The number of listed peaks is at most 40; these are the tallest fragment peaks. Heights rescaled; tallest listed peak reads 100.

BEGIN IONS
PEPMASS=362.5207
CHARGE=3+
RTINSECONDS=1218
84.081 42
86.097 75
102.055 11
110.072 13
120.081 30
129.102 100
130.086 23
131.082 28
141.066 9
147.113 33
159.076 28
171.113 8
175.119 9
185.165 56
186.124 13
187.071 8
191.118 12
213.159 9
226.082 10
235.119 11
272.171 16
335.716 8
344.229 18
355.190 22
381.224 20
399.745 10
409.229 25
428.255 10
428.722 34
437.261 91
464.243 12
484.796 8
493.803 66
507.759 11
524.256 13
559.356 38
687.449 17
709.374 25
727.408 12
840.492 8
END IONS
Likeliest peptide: ASAFGKDHPR, confident, 99%
Theoretical neutral mass: 1084.5414 Da
Matched intensity: 32%
Protein match: Filaggrin (FLG, P20930)
Observed mass: 1084.540 Da
Identified fragments: 84.081 -> imm. K-NH3; 110.072 -> imm. H; 120.081 -> imm. F; 131.082 -> a2; 141.066 -> b2-H2O; 159.076 -> b2; 175.119 -> y1; 272.171 -> y2; 355.190 -> y6++; 409.229 -> y3; 428.722 -> y7++; 464.243 -> y8++; 507.759 -> y9++; 524.256 -> y4; 709.374 -> y6

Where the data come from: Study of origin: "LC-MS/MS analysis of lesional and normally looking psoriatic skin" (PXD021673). The sample was sourced from Homo sapiens. Sample details: material: healthy skin; clinical group: healthy volunteer. The peptides come from proteins digested with trypsin. Spectra were recorded on Q Exactive using HCD fragmentation.